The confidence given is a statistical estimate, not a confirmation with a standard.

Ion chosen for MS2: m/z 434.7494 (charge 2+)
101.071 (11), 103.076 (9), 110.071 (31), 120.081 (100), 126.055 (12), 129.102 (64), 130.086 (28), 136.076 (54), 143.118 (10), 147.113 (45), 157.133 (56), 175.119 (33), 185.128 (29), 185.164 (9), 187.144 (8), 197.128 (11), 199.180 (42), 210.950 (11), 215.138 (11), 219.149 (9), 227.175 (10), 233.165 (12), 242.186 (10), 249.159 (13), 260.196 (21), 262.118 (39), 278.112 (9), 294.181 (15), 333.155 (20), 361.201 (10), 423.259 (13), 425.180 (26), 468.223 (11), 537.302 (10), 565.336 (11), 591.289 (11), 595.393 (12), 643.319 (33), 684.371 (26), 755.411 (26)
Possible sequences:
#1 LAFNYIK | high, 99%
Formula: C43H65N9O10; Mass error: -1.4 ppm; Intensity explained: 64%; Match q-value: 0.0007; Measured neutral mass: 867.484 Da; Residues whose order the peaks leave open: none
Interpreted peaks: 120.081 (imm. F) | 129.102 (y1-H2O) | 130.086 (y1-NH3) | 136.076 (imm. Y) | 147.113 (y1) | 157.133 (a2) | 185.128 (b2) | 242.186 (y2-H2O) | 260.196 (y2) | 262.118 (FN internal) | 278.112 (NY internal) | 333.155 (AFN internal) | 423.259 (y3) | 425.180 (FNY internal) | 537.302 (y4) | 591.289 (b5-H2O) | 684.371 (y5) | 755.411 (y6)

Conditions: The origin of the sample is Drosophila melanogaster. The proteins were cleaved with trypsin. Instrument: Q Exactive (fragmentation by HCD).